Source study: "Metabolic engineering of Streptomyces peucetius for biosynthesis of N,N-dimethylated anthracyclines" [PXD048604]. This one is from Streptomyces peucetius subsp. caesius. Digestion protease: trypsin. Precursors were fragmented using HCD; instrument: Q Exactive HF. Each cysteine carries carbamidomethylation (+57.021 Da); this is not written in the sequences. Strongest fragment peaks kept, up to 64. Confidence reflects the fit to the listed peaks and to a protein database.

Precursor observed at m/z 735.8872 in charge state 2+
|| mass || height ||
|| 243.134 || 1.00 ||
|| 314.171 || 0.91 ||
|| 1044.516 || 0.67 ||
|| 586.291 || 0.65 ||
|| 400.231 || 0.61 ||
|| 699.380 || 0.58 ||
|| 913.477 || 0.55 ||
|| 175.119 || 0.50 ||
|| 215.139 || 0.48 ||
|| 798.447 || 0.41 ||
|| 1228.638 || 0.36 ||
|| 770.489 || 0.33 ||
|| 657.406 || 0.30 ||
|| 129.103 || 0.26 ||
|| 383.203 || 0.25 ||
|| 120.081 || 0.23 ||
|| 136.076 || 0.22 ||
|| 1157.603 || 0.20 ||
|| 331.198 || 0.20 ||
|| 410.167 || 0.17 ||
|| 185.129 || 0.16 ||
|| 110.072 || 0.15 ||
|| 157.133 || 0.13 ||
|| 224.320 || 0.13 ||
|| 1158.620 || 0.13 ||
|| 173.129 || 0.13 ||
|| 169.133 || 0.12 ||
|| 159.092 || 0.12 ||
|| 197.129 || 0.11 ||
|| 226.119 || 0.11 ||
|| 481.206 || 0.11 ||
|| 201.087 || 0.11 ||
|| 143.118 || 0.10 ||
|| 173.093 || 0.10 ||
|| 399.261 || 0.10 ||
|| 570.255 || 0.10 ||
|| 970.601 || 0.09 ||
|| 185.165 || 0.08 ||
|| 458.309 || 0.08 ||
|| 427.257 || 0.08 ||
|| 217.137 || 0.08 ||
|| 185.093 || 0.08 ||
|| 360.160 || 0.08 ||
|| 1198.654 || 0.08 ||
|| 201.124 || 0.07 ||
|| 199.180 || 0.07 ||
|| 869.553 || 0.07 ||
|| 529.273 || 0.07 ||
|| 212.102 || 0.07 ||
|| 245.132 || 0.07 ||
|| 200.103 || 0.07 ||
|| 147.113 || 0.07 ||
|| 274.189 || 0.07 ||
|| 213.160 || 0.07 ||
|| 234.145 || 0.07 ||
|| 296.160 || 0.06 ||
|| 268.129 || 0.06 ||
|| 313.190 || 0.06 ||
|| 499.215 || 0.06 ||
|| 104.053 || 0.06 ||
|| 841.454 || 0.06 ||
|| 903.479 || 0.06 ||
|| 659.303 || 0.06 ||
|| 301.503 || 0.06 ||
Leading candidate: IEALMDVLGEPQR
Probability correct: 0.99
Alternatives: none in contention
Chemical formula: C63H107N17O21S
Calculated monoisotopic mass: 1469.7548 Da
Mass error: +3.4 ppm
Cleavages seen: 10 of 12
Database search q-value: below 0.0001
Protein: tetrahydrofolate synthase (OGH68_11900, A0ABY6I5K8)
Residues: 95-107
Species: Streptomyces peucetius
Neutral mass: 1469.760 Da
Fragment annotation: 104.053 [imm. M], 157.133 [int AL-CO], 173.093 [int EA-CO], 175.119 [y1], 185.129 [int AL], 185.165 [int VL-CO], 201.087 [int EA], 213.160 [int VL], 215.139 [a2], 217.137 [int LM-CO], 226.119 [int PQ], 243.134 [b2], 245.132 [int LM], 296.160 [b3-H2O], 314.171 [b3], 360.160 [int LMD], 383.203 [y3-NH3], 399.261 [a4], 400.231 [y3], 427.257 [b4], 529.273 [y4], 586.291 [y5], 699.380 [y6], 798.447 [y7], 913.477 [y8], 1044.516 [y9], 1157.603 [y10], 1228.638 [y11]